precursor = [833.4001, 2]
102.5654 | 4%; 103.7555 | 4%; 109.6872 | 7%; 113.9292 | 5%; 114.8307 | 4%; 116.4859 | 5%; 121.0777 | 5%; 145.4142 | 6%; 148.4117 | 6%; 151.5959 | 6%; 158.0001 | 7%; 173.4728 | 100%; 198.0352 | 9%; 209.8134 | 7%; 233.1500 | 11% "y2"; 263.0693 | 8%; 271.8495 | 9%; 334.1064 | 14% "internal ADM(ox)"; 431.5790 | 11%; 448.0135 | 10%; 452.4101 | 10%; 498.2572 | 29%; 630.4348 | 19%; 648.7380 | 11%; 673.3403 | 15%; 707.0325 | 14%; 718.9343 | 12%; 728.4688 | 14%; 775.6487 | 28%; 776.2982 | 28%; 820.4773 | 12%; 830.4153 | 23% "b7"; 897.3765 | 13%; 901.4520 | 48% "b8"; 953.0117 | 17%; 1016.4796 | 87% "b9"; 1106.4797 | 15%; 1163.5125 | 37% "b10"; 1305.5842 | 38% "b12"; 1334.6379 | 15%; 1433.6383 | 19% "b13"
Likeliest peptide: DLRSWTAADM(ox)AAQIT
P(correct): 90%
Modified residues: oxidation on M10 | Bonds covered: 6 of 14 | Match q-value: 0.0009 | Order not fixed by the main ion series: D1-A7, I14-T15

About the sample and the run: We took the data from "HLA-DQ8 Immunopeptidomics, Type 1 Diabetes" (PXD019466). Biological source: Homo sapiens. Sample conditions: material: B lymphoblastoid cells (EBV-transformed), HLA-DQ8 immunopurified peptides; extract: anti-HLA-DQ immunoaffinity, acid elution. The peptides were measured without protease digestion. Spectrometer: Orbitrap Fusion.